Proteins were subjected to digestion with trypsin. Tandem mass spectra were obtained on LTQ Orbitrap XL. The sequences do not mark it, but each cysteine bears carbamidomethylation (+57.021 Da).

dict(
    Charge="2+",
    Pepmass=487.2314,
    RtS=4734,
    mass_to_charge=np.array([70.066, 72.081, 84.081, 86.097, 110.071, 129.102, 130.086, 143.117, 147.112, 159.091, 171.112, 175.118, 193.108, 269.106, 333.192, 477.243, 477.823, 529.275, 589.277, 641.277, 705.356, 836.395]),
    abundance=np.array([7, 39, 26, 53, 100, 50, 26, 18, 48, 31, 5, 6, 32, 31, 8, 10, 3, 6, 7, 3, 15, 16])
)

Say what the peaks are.
147.11 y1 +K
333.19 y2 +W
477.24 y4 +GS
705.36 y6 +LD
836.40 y7 +M
269.11 b2 +HM
129.10 y1-H2O
130.09 y1-NH3
84.08 K-NH3 immonium
86.10 L/I immonium
110.07 H immonium
159.09 W immonium

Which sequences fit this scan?
HMLDGSWK (0.99)

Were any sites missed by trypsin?
It has none.

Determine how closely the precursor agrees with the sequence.
The theoretical m/z is 487.2316, which gives an error of -0.5 ppm.

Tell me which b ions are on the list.
b2.

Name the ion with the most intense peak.
m/z 110.071 = H immonium; the immonium ion of histidine.